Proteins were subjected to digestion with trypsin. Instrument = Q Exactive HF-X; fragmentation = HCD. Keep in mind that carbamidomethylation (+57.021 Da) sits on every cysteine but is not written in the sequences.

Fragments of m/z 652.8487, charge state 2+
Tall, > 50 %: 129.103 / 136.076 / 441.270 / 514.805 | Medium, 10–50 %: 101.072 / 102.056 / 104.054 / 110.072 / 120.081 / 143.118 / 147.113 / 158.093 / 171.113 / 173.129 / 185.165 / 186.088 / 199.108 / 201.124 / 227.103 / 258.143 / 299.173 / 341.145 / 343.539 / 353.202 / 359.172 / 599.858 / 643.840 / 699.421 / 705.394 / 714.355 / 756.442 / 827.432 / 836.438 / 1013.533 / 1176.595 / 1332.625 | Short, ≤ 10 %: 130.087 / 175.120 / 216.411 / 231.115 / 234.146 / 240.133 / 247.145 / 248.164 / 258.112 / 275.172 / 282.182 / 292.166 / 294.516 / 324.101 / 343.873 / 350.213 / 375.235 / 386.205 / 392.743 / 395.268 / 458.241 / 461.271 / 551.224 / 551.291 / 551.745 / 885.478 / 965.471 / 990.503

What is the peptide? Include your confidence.
KYSVLYFEQK (0.99)

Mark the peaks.
y1-H2O (129.10), imm Y (136.08), imm F (120.08), y8 (1013.53), y1 (147.11), imm E (102.06), imm Q (101.07), y9 (1176.60), y6 (827.43), y5 (714.36), parent-H2O++ (643.84), y2-NH3 (258.14), y1-NH3 (130.09), y2 (275.17), y3-H2O (386.21), b2 (292.17)

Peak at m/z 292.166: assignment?
The peak at m/z 292.166 is b2: the first 2 residues (KY), charge 1+.

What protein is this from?
Lysosomal Pro-X carboxypeptidase (Prcp, Q7TMR0), residues 45 to 54 (other genes whose proteins hold it: 1).